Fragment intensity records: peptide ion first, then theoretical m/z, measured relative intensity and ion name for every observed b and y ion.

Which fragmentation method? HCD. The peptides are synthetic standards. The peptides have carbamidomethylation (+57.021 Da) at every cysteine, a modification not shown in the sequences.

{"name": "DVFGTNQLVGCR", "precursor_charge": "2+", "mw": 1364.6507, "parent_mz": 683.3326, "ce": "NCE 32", "mz_values": [175.119,215.103,335.150,362.171,392.171,419.193,423.716,474.240,491.239,520.240,576.285,604.324,634.283,732.382,762.342,846.425,875.426,947.473,1004.494,1031.516,1250.631], "intensity_values": [53.9,70.8,9.1,8.9,100.0,5.5,6.5,12.7,70.7,3.6,12.5,46.9,1.1,26.2,4.3,33.6,4.8,23.4,94.5,5.8,0.5], "annotation": ["y1","b2","y2","b3","y3","b4","y7²⁺","y8²⁺","y4","b5","y10²⁺","y5","b6","y6","b7","y7","b8","y8","y9","b10","y11"]}

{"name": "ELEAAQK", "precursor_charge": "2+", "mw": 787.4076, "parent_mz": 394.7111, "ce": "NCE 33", "mz_values": [147.113,243.134,372.177,417.246,546.288,659.372], "intensity_values": [6.4,10.2,1.6,55.5,100.0,13.6], "annotation": ["y1","b2","b3","y4","y5","y6"]}

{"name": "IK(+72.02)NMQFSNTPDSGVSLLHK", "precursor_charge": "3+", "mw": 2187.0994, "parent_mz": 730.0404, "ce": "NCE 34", "mz_values": [147.113,284.172,314.207,397.256,428.250,526.790,559.291,568.774,577.314,597.372,687.349,753.462,834.418,840.494,955.521,1052.573], "intensity_values": [35.5,35.4,56.0,16.5,32.5,25.6,18.6,7.5,7.3,23.9,27.6,12.7,14.1,38.0,23.5,100.0], "annotation": ["y1","y2","b2","y3","b3","y10²⁺","b4","b9²⁺","y11²⁺","y5","b5","y7","b6","y8","y9","y10"]}

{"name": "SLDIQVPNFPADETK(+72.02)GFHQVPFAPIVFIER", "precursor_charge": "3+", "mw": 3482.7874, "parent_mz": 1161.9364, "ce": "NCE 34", "mz_values": [175.119,201.123,316.150,429.234,557.293,564.314,656.361,663.382,873.519,1094.083,1188.678,1235.642,1287.746,1414.724,1552.863,1756.953], "intensity_values": [29.5,39.9,76.3,19.4,7.1,7.9,11.0,9.0,25.6,18.0,100.0,16.7,22.7,22.9,19.4,8.1], "annotation": ["y1","b2","b3","b4","b5","y4","b6","y5","y7","y18²⁺","y10","y21²⁺","y11","y24²⁺","y13","y15"]}

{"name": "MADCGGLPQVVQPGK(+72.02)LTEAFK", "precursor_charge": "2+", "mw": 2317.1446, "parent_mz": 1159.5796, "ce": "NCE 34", "mz_values": [147.113,203.085,294.181,318.112,365.218,595.309,708.393,965.530,1062.583,1190.642,1289.710,1388.778,1613.890], "intensity_values": [18.6,5.1,7.8,10.4,7.8,14.8,12.6,11.7,100.0,14.7,17.5,10.4,49.3], "annotation": ["y1","b2","y2","b3","y3","y5","y6","y8","y9","y10","y11","y12","y14"]}

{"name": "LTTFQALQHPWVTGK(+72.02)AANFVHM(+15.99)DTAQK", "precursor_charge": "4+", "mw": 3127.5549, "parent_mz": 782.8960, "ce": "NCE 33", "mz_values": [147.113,215.139,275.171,346.208,423.692,447.256,473.227,562.283,603.782,639.301,662.346,662.351,674.819,697.011,709.319,803.388,823.078,846.377,846.757,853.912,889.443,903.446,938.466,945.446,972.148,1005.831,1045.012,1092.514,1113.542,1206.557,1234.113,1269.632,1277.594,1333.661,1348.631,1548.748,1706.817], "intensity_values": [41.3,66.3,21.4,22.8,23.9,61.5,14.2,25.5,14.3,24.8,12.5,12.5,19.0,21.3,28.1,21.9,14.1,100.0,31.9,40.3,21.7,16.2,25.8,45.3,29.1,12.9,93.8,31.7,20.9,42.4,9.0,11.1,29.5,11.8,24.1,9.2,9.9], "annotation": ["y1","b2","y2","y3","y7²⁺","y4","y8²⁺","y5","y10²⁺","y11²⁺","b11²⁺","b6","y12²⁺","y18³⁺","y6","y14²⁺","y21³⁺","y7","y22³⁺","y15²⁺","y23³⁺","y16²⁺","y24³⁺","y8","y25³⁺","y26³⁺","y18²⁺","y9","y19²⁺","y10","y21²⁺","y22²⁺","y11","y23²⁺","y12","y13","y15"]}

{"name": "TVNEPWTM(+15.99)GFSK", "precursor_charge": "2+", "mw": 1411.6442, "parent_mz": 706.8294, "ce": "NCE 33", "mz_values": [147.113,201.123,234.145,315.166,381.213,436.702,438.235,444.209,485.229,585.270,686.318,872.397,969.450,1098.492,1212.535], "intensity_values": [26.4,44.7,9.8,29.0,7.4,1.7,14.6,8.3,38.3,10.0,26.1,16.1,100.0,9.0,28.5], "annotation": ["y1","b2","y2","b3","y3","y7²⁺","y4","b4","y8²⁺","y5","y6","y7","y8","y9","y10"]}